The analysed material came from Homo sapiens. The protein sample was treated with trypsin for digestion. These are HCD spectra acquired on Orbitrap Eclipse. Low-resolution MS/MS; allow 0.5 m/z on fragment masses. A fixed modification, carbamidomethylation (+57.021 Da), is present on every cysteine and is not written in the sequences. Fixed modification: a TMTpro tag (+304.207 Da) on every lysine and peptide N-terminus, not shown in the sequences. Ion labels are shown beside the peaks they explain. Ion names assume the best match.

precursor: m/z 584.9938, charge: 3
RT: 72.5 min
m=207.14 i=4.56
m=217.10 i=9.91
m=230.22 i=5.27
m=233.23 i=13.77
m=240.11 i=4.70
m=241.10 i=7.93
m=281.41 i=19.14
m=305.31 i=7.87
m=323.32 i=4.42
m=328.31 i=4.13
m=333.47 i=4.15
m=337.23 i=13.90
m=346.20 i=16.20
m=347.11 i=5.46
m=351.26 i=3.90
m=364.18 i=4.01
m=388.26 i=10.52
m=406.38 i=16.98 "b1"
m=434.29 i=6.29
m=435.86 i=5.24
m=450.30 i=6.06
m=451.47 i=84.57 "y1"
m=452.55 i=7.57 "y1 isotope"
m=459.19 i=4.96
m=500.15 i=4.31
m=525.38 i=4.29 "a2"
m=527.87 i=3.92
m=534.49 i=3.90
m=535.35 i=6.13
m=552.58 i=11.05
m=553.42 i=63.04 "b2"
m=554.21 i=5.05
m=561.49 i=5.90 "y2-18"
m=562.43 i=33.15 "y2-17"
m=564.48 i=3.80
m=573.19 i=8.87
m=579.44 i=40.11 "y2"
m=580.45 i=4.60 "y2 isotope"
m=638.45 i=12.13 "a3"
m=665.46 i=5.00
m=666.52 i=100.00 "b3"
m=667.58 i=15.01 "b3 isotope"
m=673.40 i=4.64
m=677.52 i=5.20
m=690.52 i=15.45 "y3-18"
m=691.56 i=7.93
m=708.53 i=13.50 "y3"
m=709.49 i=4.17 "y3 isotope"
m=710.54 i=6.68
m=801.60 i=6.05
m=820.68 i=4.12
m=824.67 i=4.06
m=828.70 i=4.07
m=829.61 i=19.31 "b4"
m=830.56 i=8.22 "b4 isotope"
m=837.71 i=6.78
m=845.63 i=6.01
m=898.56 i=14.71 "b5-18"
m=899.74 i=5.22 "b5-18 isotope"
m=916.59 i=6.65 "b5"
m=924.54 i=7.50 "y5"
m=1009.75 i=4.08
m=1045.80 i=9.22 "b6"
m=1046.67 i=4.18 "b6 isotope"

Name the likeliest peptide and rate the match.
TFLYSEEQK
Assignment confidence: high, 99%

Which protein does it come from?
Nitric oxide-associated protein 1 (NOA1, Q8NC60), residues 442 to 450.

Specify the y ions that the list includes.
y1, y2, y3 and y5.

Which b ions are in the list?
b1, b2, b3, b4, b5 and b6.